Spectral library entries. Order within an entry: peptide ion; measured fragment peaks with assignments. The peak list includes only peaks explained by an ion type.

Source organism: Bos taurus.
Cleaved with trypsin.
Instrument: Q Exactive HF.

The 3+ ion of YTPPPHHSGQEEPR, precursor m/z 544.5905
136.075/38.5 "imm. Y"
175.119/32.3 "y1"
235.119/15.6 "int PH"
237.122/57.9 "a2"
265.119/24.1 "b2"
272.171/64.0 "y2"
424.201/30.4 "y11^3+"
429.224/15.2 "int PPPH"
456.553/44.7 "y12^3+"
470.220/18.2 "y8^2+"
538.749/13.9 "y9^2+"
539.249/14.9 "y9^2+ M+1"
587.272/43.5 "y10^2+"
635.800/100.0 "y11^2+"
684.326/60.9 "y12^2+"
684.827/62.2 "y12^2+ M+1"
715.333/19.2 "y6"
802.369/17.4 "y7"
939.427/20.6 "y8"
1173.553/11.4 "y10"
Posterior probability: 99%

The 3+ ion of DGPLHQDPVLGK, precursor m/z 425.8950
101.071/7.3 "imm. Q"
110.071/31.5 "imm. H"
129.102/100.0 "y1-18"
130.086/16.6 "y1-17"
145.060/21.3 "a2"
147.113/31.2 "y1"
173.056/9.9 "b2"
204.135/34.7 "y2"
257.173/14.5 "y5^2+"
317.218/40.2 "y3"
368.544/11.4 "y10^3+"
381.153/9.7 "int HQD"
416.291/9.9 "y4"
447.244/21.1 "y8^2+"
503.789/9.0 "y9^2+"
513.343/31.7 "y5"
552.318/7.9 "y10^2+"
648.300/6.0 "b6"
Posterior probability: 99%

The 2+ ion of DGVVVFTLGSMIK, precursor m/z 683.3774
104.053/5.8 "imm. M"
120.081/29.8 "imm. F"
129.102/12.5 "y1-18"
130.086/7.1 "y1-17"
143.118/5.0 "int LG-28"
147.113/18.2 "y1"
171.113/4.7 "int LG"
171.149/15.5 "int VV-28"
173.056/11.9 "b2"
199.144/9.5 "int VV"
215.139/4.2 "int TL"
244.129/28.3 "a3"
249.125/3.6 "int FT"
256.165/4.8 "int GVV"
260.197/7.1 "y2"
272.124/100.0 "b3"
276.102/3.0 "int GSM"
343.200/5.5 "a4"
353.181/4.0 "b4-18"
371.192/43.7 "b4"
442.267/3.5 "a5"
470.262/5.6 "b5"
478.270/9.4 "y4"
535.291/21.5 "y5"
648.375/14.3 "y6"
749.422/21.7 "y7"
878.477/7.6 "y8-18"
896.491/56.2 "y8"
977.557/4.9 "y9-18"
995.558/42.4 "y9"
1094.629/24.5 "y10"
Posterior probability: 99%

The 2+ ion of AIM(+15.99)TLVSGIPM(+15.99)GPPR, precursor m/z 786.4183
157.134/8.9 "a2"
171.113/6.2 "int GI"
175.119/13.5 "y1"
185.129/12.1 "b2"
231.079/10.5 "int M(+15.99)T-18"
249.091/17.0 "int M(+15.99)T"
255.144/5.2 "y2-17"
272.172/100.0 "y2"
332.164/24.9 "b3"
415.201/36.3 "b4-18"
433.209/26.7 "b4"
528.286/35.7 "b5-18"
546.298/8.0 "b5"
606.337/45.6 "y6-64"
627.350/6.2 "b6-18"
645.362/7.4 "b6"
670.335/65.8 "y6"
840.437/34.5 "y8"
863.469/43.3 "y9-64"
927.467/57.9 "y9"
962.546/45.4 "y10-64"
1026.537/64.9 "y10"
1139.628/8.4 "y11"
1176.679/10.5 "y12-64"
1240.670/10.8 "y12"
Posterior probability: 99%

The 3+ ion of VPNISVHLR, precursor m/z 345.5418
72.081/100.0 "imm. V"
86.097/89.3 "imm. L/I"
110.071/11.0 "imm. H"
158.092/5.5 "y1-17"
175.119/41.8 "y1"
183.112/5.1 "int IS-18"
197.128/3.9 "b2"
200.139/18.1 "int NI-28"
201.124/3.5 "int IS"
212.103/30.4 "int PN"
213.134/11.5 "y3^2+"
228.134/4.4 "int NI"
262.669/3.4 "y4^2+"
288.203/12.2 "y2"
312.519/46.3 "y8^3+"
362.728/4.3 "y6^2+"
419.751/6.8 "y7^2+"
425.262/12.0 "y3"
459.760/5.7 "y8-17^2+"
468.276/9.0 "y8^2+"
524.329/12.1 "y4"
611.363/32.1 "y5"
724.447/14.6 "y6"
838.484/9.7 "y7"
Posterior probability: 99%